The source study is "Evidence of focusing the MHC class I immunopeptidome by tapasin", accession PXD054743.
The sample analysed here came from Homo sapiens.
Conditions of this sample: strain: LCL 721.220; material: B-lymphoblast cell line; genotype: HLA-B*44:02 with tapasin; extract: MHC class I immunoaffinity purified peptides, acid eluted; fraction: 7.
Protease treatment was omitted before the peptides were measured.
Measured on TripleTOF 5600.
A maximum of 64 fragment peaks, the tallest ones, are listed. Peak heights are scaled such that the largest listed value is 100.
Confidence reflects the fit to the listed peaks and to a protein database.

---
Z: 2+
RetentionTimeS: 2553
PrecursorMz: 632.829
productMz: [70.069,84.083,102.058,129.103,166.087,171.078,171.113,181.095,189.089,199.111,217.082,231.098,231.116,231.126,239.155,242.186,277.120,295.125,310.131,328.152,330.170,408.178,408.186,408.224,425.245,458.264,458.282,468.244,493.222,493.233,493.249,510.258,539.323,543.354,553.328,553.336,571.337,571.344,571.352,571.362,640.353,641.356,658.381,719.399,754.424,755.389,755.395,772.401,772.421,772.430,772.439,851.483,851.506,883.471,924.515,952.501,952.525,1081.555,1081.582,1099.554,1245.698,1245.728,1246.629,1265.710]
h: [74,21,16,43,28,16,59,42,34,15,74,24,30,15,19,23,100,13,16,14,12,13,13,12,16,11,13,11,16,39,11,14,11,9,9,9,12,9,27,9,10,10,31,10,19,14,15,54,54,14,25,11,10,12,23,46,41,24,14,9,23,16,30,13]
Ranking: {"SEIKISNPTEF": 0.99}
Mods: none | Chemical formula: C56H89N13O20 | Precursor neutral mass: 1263.643 Da
What each peak is: 166.087 [y1], 295.125 [y2], 493.233 [y4], 468.244 [y8++], 217.082 [b2], 330.170 [b3], 458.264 [b4], 571.344 [b5], 658.381 [b6], 772.421 [b7], 1099.554 [b10], 277.120 [y2-H2O], 553.336 [b5-H2O], 641.356 [b6-NH3], 754.424 [b7-H2O], 755.395 [b7-NH3], 952.501 [b9-H2O], 1081.555 [b10-H2O], 189.089 [a2], 543.354 [a5], 328.152 [int PTE]